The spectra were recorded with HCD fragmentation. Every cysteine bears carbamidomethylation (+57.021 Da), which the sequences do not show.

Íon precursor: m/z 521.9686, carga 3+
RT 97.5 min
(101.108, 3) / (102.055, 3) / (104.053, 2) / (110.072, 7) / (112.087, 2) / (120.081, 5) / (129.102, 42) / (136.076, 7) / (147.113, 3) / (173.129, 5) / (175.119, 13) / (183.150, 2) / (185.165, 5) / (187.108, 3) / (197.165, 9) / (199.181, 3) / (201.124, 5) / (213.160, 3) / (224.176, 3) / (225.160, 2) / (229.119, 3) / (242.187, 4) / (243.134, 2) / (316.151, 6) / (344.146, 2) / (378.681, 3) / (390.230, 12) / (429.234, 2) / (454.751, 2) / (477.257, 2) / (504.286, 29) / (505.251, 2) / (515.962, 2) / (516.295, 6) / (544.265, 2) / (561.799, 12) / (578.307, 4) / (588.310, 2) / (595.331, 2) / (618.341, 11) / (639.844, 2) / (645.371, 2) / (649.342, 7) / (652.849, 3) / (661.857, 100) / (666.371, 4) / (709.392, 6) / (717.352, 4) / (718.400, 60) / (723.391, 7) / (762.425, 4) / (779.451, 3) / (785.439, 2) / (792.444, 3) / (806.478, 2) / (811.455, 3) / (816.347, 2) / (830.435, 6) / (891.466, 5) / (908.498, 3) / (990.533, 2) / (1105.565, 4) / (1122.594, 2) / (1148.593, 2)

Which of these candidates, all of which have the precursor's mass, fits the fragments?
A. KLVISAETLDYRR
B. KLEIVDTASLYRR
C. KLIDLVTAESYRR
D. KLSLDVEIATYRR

Candidate D. Number of matched b and y ions: 4 for A, 4 for B, 4 for C and 15 for D.

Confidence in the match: confident
Peak assignments:
a1 101.11
immonium E 102.06
immonium R-17 112.09
immonium Y 136.08
int LS-28 173.13
y1 175.12
int LS 201.12
b2-18 224.18
b2-17 225.16
int LD 229.12
b2 242.19
int EI 243.13
int SLD 316.15
int DVE 344.15
y6^2+ 390.23
int LSLD 429.23
y7^2+ 454.75
y3-17 477.26
y8^2+ 504.29
parent-18^3+ 515.96
parent-17^3+ 516.30
y9^2+ 561.80
y4-17 578.31
y4 595.33
y10^2+ 618.34
y5-17 649.34
y11-18^2+ 652.85
y11^2+ 661.86
y5 666.37
y12-18^2+ 709.39
y12^2+ 718.40
y6-17 762.43
y6 779.45
b7 785.44
y7-17 891.47
y7 908.50
y8-17 990.53
y9-17 1105.57
y9 1122.59